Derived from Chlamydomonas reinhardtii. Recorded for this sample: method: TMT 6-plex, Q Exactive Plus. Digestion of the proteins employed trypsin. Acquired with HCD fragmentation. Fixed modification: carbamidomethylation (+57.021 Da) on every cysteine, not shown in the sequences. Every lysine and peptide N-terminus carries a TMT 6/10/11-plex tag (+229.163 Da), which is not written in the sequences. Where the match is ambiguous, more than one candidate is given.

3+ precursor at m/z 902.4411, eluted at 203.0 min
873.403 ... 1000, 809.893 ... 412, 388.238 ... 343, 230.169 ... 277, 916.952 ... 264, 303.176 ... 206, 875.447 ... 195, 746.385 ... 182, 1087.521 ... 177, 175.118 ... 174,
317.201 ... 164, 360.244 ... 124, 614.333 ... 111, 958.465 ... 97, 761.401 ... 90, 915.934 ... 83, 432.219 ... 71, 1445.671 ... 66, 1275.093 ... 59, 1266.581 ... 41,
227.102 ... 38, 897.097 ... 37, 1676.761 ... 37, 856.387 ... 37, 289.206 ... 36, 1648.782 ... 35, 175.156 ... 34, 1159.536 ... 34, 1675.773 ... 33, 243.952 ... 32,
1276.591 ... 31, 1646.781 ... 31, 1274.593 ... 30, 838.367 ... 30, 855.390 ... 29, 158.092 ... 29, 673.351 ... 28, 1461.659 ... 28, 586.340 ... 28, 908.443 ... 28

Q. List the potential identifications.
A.
1. SAPEFNPDGSEKDPQSEEQR	99%

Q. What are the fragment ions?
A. 158.092 -> y_1-NH3, 175.118 -> y_1, 227.102 -> internal-PE, 230.169 -> cleaved tag, 289.206 -> a_1, 303.176 -> y_2, 317.201 -> b_1, 360.244 -> a_2, 388.238 -> b_2, 432.219 -> y_3, 586.340 -> a_4, 614.333 -> b_4, 673.351 -> y_9++, 761.401 -> b_5, 809.893 -> y_12++, 855.390 -> y_7-H2O, 873.403 -> y_7, 875.447 -> b_6, 908.443 -> b_13-NH3++, 915.934 -> y_14++, 916.952 -> b_13++, 1087.521 -> b_8, 1159.536 -> y_18++

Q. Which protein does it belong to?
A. Flagellar associated protein (CHLRE_14g614850v5, A0A2K3CXH6), residues 8 to 27.

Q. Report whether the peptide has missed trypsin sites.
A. Yes, 1: after K12.

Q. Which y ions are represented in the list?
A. y1, y2, y3, y7, y9, y12, y14 and y18.